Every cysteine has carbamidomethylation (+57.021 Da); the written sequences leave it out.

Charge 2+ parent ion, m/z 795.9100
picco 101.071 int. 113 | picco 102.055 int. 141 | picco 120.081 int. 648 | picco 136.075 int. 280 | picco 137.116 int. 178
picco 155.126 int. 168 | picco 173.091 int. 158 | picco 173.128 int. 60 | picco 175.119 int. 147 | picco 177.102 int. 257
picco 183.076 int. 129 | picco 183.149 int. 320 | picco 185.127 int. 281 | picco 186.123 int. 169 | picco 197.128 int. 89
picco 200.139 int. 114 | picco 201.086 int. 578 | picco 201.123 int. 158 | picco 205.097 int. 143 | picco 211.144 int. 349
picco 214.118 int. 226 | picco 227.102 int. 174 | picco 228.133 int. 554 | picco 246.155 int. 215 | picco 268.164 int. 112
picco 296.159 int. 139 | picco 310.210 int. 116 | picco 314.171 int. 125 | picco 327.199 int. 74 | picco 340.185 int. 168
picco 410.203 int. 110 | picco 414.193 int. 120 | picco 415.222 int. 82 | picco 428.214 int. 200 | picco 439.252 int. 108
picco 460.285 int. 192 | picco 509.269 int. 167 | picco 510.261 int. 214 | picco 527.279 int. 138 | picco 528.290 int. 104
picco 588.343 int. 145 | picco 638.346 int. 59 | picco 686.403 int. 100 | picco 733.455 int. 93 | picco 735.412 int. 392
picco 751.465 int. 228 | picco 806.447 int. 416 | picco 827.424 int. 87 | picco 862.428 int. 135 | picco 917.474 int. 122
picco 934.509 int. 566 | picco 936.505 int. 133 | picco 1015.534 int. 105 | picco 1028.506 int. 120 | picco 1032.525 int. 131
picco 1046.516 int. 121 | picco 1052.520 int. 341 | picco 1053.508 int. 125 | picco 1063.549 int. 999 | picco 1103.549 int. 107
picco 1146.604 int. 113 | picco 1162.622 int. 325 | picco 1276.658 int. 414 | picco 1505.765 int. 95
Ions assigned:
175.12 y1
246.16 y2
460.29 y4
588.34 y5
735.41 y6
806.45 y7
934.51 y8
1063.55 y9
1162.62 y10
1276.66 y11
201.09 b2
314.17 b3
428.21 b4
527.28 b5
917.47 y8-NH3
1046.52 y9-NH3
183.08 b2-H2O
296.16 b3-H2O
410.20 b4-H2O
509.27 b5-H2O
102.06 a1
173.09 a2
185.13 AI internal
186.12 NV-CO internal
200.14 IN-CO internal
214.12 NV internal
228.13 IN internal
327.20 INV internal
101.07 immonium Q
120.08 immonium F
Best hit: EAINVEQAFQTIAR with an M+1 precursor
Match probability: 90%
Calculated monoisotopic mass: 1588.8209 Da; Matched intensity: 61%; Order not shown by the fragments: E1-A2, T11-I12

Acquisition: The sample derives from Homo sapiens. Peptides were generated by digestion with trypsin. Peptides were fragmented with HCD.